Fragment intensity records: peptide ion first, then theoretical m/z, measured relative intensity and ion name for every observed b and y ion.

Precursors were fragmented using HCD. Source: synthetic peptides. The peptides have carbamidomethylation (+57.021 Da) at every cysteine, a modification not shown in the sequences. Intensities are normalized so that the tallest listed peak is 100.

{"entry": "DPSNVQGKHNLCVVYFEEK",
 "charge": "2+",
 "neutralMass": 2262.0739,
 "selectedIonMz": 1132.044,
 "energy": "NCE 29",
 "mz_values": [147.11, 276.16, 405.20, 414.16, 513.23, 539.26, 552.27, 641.29, 675.81, 715.33, 725.35, 774.88, 811.90, 814.40, 826.41, 856.41, 875.93, 913.47, 925.47, 929.95, 982.49, 994.47, 1026.00, 1058.99, 1073.50, 1074.53, 1077.51, 1186.58, 1190.59, 1300.62, 1437.68, 1449.69],
 "intensity_values": [1, 4, 7, 7, 12, 2, 16, 6, 2, 22, 3, 8, 2, 8, 3, 7, 2, 3, 3, 5, 4, 8, 8, 8, 6, 100, 2, 3, 2, 4, 6, 2],
 "ann": ["y1", "y2", "y3", "b4", "b5", "b10^2+", "y4", "b6", "b12^2+", "y5", "b13^2+", "b14^2+", "y13^2+", "y6", "b8", "b15^2+", "y14^2+", "y7", "y15^2+", "b16^2+", "y16^2+", "b17^2+", "y17^2+", "b18^2+", "y8", "y18^2+", "b10", "y9", "b11", "y10", "y11", "b13"]}

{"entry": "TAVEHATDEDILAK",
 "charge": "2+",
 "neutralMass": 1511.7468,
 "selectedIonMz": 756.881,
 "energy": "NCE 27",
 "mz_values": [147.11, 173.09, 218.15, 272.16, 331.23, 401.20, 402.21, 444.32, 535.23, 538.26, 556.78, 559.34, 591.77, 609.30, 621.30, 648.31, 670.84, 688.39, 706.36, 710.35, 803.41, 825.37, 904.46, 954.42, 975.50, 1069.44, 1112.56, 1182.53, 1241.60, 1295.61, 1340.67, 1366.65],
 "intensity_values": [44, 46, 73, 36, 42, 20, 3, 45, 19, 54, 100, 10, 19, 57, 60, 10, 88, 27, 14, 15, 15, 19, 71, 10, 100, 79, 69, 75, 35, 43, 7, 25],
 "ann": ["y1", "b2", "y2", "b3", "y3", "b4", "y7^2+", "y4", "b10^2+", "b5", "y10^2+", "y5", "b11^2+", "b6", "y11^2+", "b12^2+", "y12^2+", "y6", "y13^2+", "b7", "y7", "b8", "y8", "b9", "y9", "b10", "y10", "b11", "y11", "b12", "y12", "b13"]}

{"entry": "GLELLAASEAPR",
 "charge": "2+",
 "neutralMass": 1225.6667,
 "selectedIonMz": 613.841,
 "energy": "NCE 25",
 "mz_values": [171.11, 175.12, 272.17, 300.16, 315.66, 343.21, 351.18, 407.72, 413.24, 464.27, 472.25, 526.32, 528.79, 559.28, 585.33, 597.36, 630.32, 668.40, 701.36, 755.43, 814.44, 884.47, 927.53, 955.51, 1052.56, 1056.57],
 "intensity_values": [24, 2, 22, 43, 1, 16, 1, 2, 41, 2, 14, 23, 3, 42, 1, 16, 60, 10, 100, 2, 41, 1, 13, 2, 1, 4],
 "ann": ["b2", "y1", "y2", "b3", "y6^2+", "y3", "y7^2+", "y8^2+", "b4", "y9^2+", "y4", "b5", "y10^2+", "y5", "y11^2+", "b6", "y6", "b7", "y7", "b8", "y8", "b9", "y9", "b10", "b11", "y10"]}

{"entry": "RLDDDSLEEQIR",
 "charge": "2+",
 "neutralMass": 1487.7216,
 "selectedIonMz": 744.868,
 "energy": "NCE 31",
 "mz_values": [175.12, 385.22, 416.26, 500.25, 545.30, 615.27, 702.31, 815.39, 874.46, 944.43, 989.49, 1073.47, 1104.52, 1201.53, 1219.54, 1314.62, 1332.63],
 "intensity_values": [53, 52, 40, 85, 35, 71, 7, 11, 100, 47, 83, 38, 53, 20, 9, 10, 12],
 "ann": ["y1", "b3", "y3", "b4", "y4", "b5", "b6", "b7", "y7", "b8", "y8", "b9", "y9", "b10", "y10", "b11", "y11"]}

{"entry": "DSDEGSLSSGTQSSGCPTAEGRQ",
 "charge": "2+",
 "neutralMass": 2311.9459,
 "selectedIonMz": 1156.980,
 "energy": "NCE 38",
 "mz_values": [147.08, 203.07, 303.18, 318.09, 360.20, 447.14, 489.24, 504.16, 560.28, 591.19, 661.33, 704.27, 758.38, 791.31, 918.41, 975.43, 1062.46, 1149.50, 1277.55, 1378.60, 1435.62, 1522.66, 1609.69],
 "intensity_values": [8, 19, 8, 19, 86, 9, 34, 7, 30, 11, 7, 4, 100, 3, 14, 26, 24, 30, 9, 3, 7, 4, 1],
 "ann": ["y1", "b2", "y2", "b3", "y3", "b4", "y4", "b5", "y5", "b6", "y6", "b7", "y7", "b8", "y8", "y9", "y10", "y11", "y12", "y13", "y14", "y15", "y16"]}

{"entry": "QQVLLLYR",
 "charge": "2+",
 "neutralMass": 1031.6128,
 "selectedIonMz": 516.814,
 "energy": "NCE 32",
 "mz_values": [175.12, 257.12, 282.68, 338.18, 356.19, 388.76, 451.27, 469.28, 564.35, 582.36, 677.43, 776.50, 858.51, 904.56],
 "intensity_values": [23, 13, 1, 41, 4, 1, 74, 1, 100, 1, 96, 81, 1, 6],
 "ann": ["y1", "b2", "y4^2+", "y2", "b3", "y6^2+", "y3", "b4", "y4", "b5", "y5", "y6", "b7", "y7"]}

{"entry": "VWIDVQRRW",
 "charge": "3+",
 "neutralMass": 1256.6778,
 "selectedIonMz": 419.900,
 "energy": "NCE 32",
 "mz_values": [205.10, 286.15, 361.20, 372.72, 430.23, 486.77, 514.27, 579.81, 613.33, 859.45],
 "intensity_values": [4, 5, 2, 42, 10, 100, 2, 65, 1, 2],
 "ann": ["y1", "b2", "y2", "y5^2+", "y6^2+", "y7^2+", "b4", "y8^2+", "b5", "y6"]}

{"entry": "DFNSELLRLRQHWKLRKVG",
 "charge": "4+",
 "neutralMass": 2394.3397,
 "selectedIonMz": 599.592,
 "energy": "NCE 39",
 "mz_values": [175.11, 263.10, 296.19, 303.20, 443.78, 512.31, 564.02, 572.39, 601.72, 644.73, 654.39, 673.74, 698.39, 710.94, 711.76, 760.78, 886.56],
 "intensity_values": [4, 6, 2, 4, 3, 2, 2, 8, 10, 5, 6, 37, 4, 3, 100, 6, 6],
 "ann": ["y2", "b2", "y7^3+", "y3", "y7^2+", "y8^2+", "y13^3+", "y5", "y14^3+", "y15^3+", "y10^2+", "y16^3+", "b16^3+", "y11^2+", "y17^3+", "y18^3+", "y7"]}